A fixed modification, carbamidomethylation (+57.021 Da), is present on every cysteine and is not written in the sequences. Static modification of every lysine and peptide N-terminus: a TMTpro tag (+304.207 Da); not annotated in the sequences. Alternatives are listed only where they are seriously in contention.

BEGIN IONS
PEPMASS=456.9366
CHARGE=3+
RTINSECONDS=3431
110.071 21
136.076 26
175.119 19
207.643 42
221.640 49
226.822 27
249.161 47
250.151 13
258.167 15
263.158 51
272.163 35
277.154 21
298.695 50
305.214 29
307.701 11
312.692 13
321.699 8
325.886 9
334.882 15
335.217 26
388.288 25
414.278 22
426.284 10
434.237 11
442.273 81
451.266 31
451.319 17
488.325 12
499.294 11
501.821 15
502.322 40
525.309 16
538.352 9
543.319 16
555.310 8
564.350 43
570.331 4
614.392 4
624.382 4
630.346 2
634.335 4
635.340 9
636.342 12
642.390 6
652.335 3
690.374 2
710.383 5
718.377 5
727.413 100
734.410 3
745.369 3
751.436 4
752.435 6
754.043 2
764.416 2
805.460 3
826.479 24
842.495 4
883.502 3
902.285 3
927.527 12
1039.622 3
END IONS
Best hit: HTVYLYIR
Probability correct: 99%
Chemical formula: C59[13C]7H102N14[15N]2O15 | Theoretical neutral mass: 1367.7886 Da | Precursor error: -0.5 ppm | Bonds covered: 6 of 7 | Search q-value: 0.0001 | Precursor neutral mass: 1367.788 Da
Annotated peaks: 110.071 H immonium, 136.076 Y immonium, 175.119 y1, 221.640 b1²⁺, 249.161 internal YL-CO, 263.158 b2-H2O²⁺, 272.163 b2²⁺, 277.154 internal YL, 305.214 intact tag, 312.692 b3-H2O²⁺, 321.699 b3²⁺, 414.278 a1, 434.237 y3-NH3, 442.273 b1, 451.266 y3, 525.309 b2-H2O, 543.319 b2, 564.350 y4, 614.392 a3, 624.382 b3-H2O, 642.390 b3, 710.383 y5-NH3, 727.413 y5, 805.460 b4, 826.479 y6, 927.527 y7

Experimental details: The digestion used trypsin. Tandem mass spectra were obtained on Orbitrap Fusion Lumos.